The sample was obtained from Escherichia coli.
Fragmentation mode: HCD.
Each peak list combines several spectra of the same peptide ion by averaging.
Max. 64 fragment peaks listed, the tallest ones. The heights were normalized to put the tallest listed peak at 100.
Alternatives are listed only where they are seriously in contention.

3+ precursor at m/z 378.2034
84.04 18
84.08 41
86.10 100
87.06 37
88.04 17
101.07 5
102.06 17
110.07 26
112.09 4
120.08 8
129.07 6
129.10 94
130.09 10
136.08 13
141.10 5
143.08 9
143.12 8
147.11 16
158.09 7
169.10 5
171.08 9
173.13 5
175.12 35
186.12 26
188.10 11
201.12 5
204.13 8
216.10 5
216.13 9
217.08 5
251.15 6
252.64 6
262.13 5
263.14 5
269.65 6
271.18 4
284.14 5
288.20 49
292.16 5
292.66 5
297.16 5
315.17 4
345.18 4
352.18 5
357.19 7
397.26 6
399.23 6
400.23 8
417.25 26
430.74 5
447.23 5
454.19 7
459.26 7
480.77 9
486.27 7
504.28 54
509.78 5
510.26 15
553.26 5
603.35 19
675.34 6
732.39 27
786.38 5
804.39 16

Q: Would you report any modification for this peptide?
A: Nope.

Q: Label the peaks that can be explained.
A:
m/z 86.10: L/I immonium
m/z 504.28: y(4)
m/z 288.20: y(2)
m/z 84.08: K-NH3 immonium
m/z 87.06: a(1)
m/z 175.12: y(1)
m/z 732.39: y(6)
m/z 186.12: int GK
m/z 417.25: y(3)
m/z 603.35: y(5)
m/z 84.04: E-H2O immonium
m/z 102.06: E immonium
m/z 188.10: a(2)
m/z 459.26: y(8)(2+)
m/z 486.27: y(4)-H2O
m/z 158.09: y(1)-NH3
m/z 399.23: y(3)-H2O
m/z 252.64: y(4)(2+)
m/z 216.10: b(2)
m/z 509.78: y(9)(2+)
m/z 217.08: int SE
m/z 430.74: y(7)(2+)
m/z 112.09: R-NH3 immonium
m/z 271.18: y(2)-NH3
m/z 315.17: b(6)(2+)

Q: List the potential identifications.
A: NTGKEVSEIR
Confidence: high
Other contenders: none

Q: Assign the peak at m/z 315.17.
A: The ion b(6)(2+) gives the peak at m/z 315.17; it corresponds to the first 6 residues (NTGKEV), charge 2+.

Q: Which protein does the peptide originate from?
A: Protein GnsA (gnsA, P0AC92), residues 28 to 37.